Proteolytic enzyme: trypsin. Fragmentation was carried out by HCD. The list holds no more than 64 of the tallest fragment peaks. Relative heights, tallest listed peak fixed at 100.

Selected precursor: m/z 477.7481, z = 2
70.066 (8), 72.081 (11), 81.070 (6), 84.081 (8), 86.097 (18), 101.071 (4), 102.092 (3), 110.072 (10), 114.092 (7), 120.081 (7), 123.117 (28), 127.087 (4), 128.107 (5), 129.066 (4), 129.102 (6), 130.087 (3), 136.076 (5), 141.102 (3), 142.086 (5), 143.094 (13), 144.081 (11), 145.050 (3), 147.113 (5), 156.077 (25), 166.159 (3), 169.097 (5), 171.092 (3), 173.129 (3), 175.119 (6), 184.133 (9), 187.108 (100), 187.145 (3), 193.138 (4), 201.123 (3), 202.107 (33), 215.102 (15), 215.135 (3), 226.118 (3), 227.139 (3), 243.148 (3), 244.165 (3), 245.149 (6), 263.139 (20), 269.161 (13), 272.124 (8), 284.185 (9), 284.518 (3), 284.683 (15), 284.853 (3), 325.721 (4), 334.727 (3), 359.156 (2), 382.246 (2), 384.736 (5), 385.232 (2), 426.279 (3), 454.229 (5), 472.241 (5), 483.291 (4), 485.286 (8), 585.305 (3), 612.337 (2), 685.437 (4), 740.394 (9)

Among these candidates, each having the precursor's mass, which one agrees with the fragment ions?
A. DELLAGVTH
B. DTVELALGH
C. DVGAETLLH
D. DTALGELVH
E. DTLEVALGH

Option C, DVGAETLLH.

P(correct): 0.99
Matched peaks: 72.081 V immonium, 86.097 L/I immonium, 101.071 int. GA-CO, 110.072 H immonium, 129.066 int. GA, 156.077 y1+, 187.108 a2+, 215.102 b2+, 269.161 y2+, 272.124 b3+, 359.156 int. GAET, 382.246 y3+, 483.291 y4+, 612.337 y5+, 740.394 y7+